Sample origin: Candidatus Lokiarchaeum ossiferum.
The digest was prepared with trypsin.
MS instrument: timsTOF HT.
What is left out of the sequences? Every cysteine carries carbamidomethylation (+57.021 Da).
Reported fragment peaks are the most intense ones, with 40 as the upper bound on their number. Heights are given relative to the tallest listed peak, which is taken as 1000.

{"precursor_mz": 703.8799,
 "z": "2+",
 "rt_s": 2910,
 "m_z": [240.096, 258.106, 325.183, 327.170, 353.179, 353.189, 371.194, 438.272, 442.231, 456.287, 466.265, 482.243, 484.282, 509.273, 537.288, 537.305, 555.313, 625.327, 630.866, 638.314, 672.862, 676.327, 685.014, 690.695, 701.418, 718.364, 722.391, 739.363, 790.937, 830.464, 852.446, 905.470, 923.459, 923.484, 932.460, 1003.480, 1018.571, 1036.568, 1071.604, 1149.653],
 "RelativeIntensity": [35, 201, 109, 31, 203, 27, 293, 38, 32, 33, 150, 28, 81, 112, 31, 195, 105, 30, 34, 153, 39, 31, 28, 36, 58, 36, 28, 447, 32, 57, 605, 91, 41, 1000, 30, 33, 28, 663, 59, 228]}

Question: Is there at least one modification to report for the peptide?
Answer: No, none.

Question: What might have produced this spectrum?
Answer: EQIIALTENFTK (99%)

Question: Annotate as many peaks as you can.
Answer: 923.48 -> y8; 1036.57 -> y9; 852.45 -> y7; 739.36 -> y6; 371.19 -> b3; 1149.65 -> y10; 353.18 -> b3-H2O; 258.11 -> b2; 537.31 -> b5-H2O; 638.31 -> y5; 466.27 -> b4-H2O; 509.27 -> y4; 555.31 -> b5; 905.47 -> y8-H2O; 484.28 -> b4; 240.10 -> b2-H2O